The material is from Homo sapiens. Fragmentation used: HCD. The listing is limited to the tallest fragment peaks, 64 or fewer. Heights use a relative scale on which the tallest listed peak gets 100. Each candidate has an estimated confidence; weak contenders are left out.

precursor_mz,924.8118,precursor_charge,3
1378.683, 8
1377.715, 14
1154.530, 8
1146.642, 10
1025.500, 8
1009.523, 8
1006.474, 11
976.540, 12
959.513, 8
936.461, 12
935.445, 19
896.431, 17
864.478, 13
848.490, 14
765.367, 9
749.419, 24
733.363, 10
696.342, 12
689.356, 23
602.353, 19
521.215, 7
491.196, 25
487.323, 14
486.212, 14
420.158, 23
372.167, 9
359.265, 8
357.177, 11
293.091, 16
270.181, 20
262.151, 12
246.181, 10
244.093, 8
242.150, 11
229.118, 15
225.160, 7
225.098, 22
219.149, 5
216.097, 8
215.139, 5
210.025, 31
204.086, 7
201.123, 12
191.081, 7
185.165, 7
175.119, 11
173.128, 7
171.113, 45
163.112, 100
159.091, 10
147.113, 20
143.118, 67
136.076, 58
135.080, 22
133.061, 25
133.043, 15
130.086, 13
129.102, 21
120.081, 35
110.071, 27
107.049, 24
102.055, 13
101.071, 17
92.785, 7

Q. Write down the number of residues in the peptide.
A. It has 25 residues.

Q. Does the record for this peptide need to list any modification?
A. Yep: deamidation on N21.

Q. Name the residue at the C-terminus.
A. Lysine, written K.

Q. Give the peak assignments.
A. 101.07 [immonium Q]; 102.06 [immonium E]; 110.07 [immonium H]; 120.08 [immonium F]; 129.10 [y_1-H2O]; 130.09 [y_1-NH3]; 147.11 [y_1]; 225.10 [b_2]; 246.18 [y_2]; 357.18 [internal N(deam)QI]; 359.27 [y_3]; 372.17 [b_3]; 486.21 [b_4]; 487.32 [y_4]; 602.35 [y_5]; 696.34 [b_6]; 749.42 [y_6]; 765.37 [b_7-H2O]; 848.49 [y_7]; 959.51 [y_8-NH3]; 976.54 [y_8]; 1025.50 [b_9]; 1146.64 [y_10]; 1154.53 [b_10]

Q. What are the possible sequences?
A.
* SHFNPLSLEELGSNTGIQVFN(deam)QIVK (probable, 95%)

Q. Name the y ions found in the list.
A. y1, y2, y3, y4, y5, y6, y7, y8 and y10.

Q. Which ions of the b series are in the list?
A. b2, b3, b4, b6, b9 and b10.